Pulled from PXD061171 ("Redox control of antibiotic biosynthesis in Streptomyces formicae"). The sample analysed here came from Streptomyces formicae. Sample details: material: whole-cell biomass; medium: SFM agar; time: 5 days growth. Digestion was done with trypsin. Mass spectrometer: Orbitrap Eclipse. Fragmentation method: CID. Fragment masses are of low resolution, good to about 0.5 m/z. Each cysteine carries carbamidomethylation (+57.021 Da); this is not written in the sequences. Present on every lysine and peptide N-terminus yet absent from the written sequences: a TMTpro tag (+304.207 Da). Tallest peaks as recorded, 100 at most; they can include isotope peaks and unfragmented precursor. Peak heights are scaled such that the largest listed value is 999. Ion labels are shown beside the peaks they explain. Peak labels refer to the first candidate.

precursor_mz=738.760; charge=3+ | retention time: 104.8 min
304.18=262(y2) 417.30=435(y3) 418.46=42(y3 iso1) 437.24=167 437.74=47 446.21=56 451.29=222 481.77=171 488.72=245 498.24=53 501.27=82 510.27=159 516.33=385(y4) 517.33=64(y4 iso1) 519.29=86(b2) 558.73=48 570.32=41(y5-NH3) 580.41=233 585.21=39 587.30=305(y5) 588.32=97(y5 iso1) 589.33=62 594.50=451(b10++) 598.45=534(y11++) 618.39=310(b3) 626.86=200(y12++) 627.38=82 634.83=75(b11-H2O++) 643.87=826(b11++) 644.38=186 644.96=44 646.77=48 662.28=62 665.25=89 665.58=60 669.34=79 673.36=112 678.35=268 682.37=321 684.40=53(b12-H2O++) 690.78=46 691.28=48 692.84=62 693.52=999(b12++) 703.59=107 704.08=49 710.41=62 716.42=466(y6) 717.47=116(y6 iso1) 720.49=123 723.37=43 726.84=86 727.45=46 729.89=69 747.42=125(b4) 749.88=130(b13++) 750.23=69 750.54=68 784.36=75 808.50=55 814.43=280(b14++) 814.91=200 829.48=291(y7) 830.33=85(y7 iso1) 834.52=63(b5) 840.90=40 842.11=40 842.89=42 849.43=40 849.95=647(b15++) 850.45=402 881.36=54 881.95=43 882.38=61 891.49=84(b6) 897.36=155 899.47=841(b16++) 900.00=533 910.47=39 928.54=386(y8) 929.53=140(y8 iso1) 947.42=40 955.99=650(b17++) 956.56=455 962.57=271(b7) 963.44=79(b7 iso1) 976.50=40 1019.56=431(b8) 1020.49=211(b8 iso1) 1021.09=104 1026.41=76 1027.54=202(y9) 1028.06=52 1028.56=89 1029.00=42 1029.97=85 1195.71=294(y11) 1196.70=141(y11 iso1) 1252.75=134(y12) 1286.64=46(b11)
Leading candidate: TIVESGAGPAVVLEAVLER (99%)
Elemental formula: C92[13C]7H169N23[15N]2O31
Monoisotopic mass: 2213.2592 Da
Bond coverage: 15 of 18
Protein match: DNA 3'-5' helicase (KY5_4888, A0A291QEG4)
Protein's organism: Streptomyces formicae
Neutral mass: 2213.258 Da